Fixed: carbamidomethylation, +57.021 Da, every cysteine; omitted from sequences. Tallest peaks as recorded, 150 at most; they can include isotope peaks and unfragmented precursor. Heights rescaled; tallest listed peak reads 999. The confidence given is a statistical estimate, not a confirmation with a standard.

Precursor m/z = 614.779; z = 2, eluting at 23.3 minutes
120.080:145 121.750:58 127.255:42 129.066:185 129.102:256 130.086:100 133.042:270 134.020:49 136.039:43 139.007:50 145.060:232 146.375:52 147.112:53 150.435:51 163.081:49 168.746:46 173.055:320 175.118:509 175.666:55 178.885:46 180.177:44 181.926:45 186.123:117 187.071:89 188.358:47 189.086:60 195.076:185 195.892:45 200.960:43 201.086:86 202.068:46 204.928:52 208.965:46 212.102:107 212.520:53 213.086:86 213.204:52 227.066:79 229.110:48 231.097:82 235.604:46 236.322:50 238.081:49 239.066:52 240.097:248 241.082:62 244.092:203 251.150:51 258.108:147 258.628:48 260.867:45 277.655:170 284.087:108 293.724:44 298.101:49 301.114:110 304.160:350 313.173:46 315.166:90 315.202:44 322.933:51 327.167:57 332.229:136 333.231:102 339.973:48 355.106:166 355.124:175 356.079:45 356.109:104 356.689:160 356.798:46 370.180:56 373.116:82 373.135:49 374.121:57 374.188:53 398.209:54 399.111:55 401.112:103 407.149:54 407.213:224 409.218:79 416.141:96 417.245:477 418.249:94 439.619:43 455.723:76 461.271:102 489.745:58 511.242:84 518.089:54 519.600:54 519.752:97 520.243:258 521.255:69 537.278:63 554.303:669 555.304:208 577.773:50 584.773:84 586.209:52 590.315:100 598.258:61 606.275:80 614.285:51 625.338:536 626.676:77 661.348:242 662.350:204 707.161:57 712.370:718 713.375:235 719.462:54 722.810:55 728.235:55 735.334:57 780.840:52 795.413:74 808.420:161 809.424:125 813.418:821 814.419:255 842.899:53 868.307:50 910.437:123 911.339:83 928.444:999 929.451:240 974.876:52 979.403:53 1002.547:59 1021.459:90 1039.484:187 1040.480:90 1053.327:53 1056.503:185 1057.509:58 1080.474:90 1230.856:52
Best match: [Carbamyl]-EQDTSAHLER
Probability correct: 99%
Calculated mass: 1227.5480 Da
Measured neutral mass: 1227.543 Da
Peaks accounted for:
ion	m/z
y1	175.118
y2	304.160
y3	417.245
y4	554.303
y5	625.338
y5++	313.173
y6	712.370
y6++	356.689
y7	813.418
y7++	407.213
y8	928.444
y9	1056.503
b1	173.055
b2	301.114
b3	416.141
y4-NH3	537.278
y7-H2O	795.413
y7-H2O++	398.209
y8-H2O	910.437
y8-H2O++	455.723
y9-NH3	1039.484
y9-H2O++	519.752
y9-NH3++	520.243
b2-NH3	284.087
b3-NH3	399.111
b5-H2O	586.209
a1	145.060
internal-TS	189.086
internal-QD	244.092
internal-HL	251.150
internal-SAHL	409.218
y3 M+1	418.249
y4 M+1	555.304
y6 M+1	713.375
y7 M+1	814.419
y8 M+1	929.451
y9-NH3 M+1	1040.480
y9 M+1	1057.509

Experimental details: The sample was prepared from Homo sapiens. The protease used was trypsin. Fragmentation used: HCD.